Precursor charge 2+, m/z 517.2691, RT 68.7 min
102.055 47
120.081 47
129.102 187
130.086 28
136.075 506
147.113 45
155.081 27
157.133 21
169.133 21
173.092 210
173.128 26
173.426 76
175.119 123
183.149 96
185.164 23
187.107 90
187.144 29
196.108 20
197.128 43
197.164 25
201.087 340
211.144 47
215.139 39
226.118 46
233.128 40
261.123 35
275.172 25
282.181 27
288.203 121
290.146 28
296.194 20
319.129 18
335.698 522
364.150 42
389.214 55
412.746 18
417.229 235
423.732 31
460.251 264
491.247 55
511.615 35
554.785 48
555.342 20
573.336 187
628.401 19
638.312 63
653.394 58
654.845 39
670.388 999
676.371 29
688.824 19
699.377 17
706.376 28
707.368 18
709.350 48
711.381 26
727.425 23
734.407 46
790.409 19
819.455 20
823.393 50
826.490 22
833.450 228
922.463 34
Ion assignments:
670.388,y6
335.698,y6^2+
136.075,imm(Y)
201.087,b2
460.251,y4
417.229,y7^2+
833.450,y7
173.092,a2
573.336,y5
175.119,y1
183.149,internal PI-CO
389.214,y3
102.055,imm(E)
211.144,internal PI
364.150,b3
233.128,internal YP-CO
261.123,internal YP
290.146,y2
282.181,internal PIA
Leading candidate: AEYPIAVDR, probability 99%
Calculated monoisotopic mass: 1032.5240 Da; Matched intensity: 70%; Backbone bonds with an ion: 7 of 8; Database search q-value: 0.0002; Measured neutral mass: 1032.524 Da

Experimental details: Sample details: material: cell lysate; treatment: vehicle (DMSO); time: 4 h. Peptides were generated by digestion with trypsin. Recorded on Orbitrap Fusion.